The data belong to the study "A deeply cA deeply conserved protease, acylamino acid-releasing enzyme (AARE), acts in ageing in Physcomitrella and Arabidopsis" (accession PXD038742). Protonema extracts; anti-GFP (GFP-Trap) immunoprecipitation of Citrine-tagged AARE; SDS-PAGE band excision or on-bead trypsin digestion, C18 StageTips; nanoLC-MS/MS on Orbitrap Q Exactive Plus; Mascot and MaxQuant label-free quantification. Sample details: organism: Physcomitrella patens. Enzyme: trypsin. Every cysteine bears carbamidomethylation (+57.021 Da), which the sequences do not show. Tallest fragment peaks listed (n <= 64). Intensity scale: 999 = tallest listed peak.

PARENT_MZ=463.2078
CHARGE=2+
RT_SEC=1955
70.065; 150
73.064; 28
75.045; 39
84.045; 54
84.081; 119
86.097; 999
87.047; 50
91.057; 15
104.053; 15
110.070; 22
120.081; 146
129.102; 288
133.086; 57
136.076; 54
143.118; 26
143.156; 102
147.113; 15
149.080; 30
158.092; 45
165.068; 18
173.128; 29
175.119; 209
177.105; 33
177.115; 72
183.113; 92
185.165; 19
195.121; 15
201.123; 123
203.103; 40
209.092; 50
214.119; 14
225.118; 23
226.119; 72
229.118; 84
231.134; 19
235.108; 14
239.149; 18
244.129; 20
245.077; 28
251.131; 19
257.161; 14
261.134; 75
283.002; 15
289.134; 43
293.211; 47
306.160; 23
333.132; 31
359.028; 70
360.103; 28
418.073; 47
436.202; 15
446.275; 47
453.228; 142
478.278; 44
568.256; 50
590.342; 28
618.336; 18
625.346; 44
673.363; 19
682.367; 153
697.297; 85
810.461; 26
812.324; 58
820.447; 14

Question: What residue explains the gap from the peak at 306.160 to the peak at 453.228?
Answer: A gap of 147.068 fits phenylalanine (F), residue mass 147.068.

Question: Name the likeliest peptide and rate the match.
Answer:
1. IDEDFMR | 0.99

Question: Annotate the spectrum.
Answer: 175.119: y1+, 306.160: y2+, 453.228: y3+, 568.256: y4+, 697.297: y5+, 812.324: y6+, 229.118: b2+, 158.092: y1-NH3+, 289.134: y2-NH3+, 436.202: y3-NH3+, 201.123: a2+, 245.077: internal-DE, 360.103: internal-DED, 84.045: imm. E-H2O, 86.097: imm. L/I, 104.053: imm. M, 120.081: imm. F

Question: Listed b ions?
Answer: b2.

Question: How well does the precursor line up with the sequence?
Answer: The calculated value is m/z 463.2078, and the resulting error is -0.1 ppm.

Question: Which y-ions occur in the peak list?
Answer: y1, y2, y3, y4, y5 and y6.

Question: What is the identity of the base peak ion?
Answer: m/z 86.097 is assigned as imm. L/I, that is, the immonium ion of leucine or isoleucine.